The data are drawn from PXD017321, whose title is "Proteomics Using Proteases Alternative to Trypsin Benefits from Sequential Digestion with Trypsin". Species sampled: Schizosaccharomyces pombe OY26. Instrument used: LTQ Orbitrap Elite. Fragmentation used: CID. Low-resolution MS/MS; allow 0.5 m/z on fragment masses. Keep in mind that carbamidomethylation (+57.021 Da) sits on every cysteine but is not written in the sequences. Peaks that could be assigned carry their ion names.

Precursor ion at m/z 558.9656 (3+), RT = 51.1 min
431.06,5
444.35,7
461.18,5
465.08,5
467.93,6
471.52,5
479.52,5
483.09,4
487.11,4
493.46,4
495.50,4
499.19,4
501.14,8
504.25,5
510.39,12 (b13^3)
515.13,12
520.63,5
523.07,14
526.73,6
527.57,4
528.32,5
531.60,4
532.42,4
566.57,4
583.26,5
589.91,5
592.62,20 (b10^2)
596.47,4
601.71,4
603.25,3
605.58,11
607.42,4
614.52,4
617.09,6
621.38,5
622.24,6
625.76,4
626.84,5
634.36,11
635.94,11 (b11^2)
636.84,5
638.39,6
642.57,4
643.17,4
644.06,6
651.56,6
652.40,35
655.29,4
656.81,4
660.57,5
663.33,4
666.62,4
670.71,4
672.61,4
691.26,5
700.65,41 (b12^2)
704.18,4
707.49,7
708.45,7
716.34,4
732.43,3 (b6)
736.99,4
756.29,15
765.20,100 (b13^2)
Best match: DARNFKKPILSEEQ - 0.99
Mass error: +0.8 ppm; Explained intensity: 35%; From protein: Uncharacterized WD repeat-containing protein C1A6.02 (SPAC1A6.02, O13856); Residues: 175-188; Measured neutral mass: 1673.875 Da; Stretches of unproven order: D1-K6, K7-L10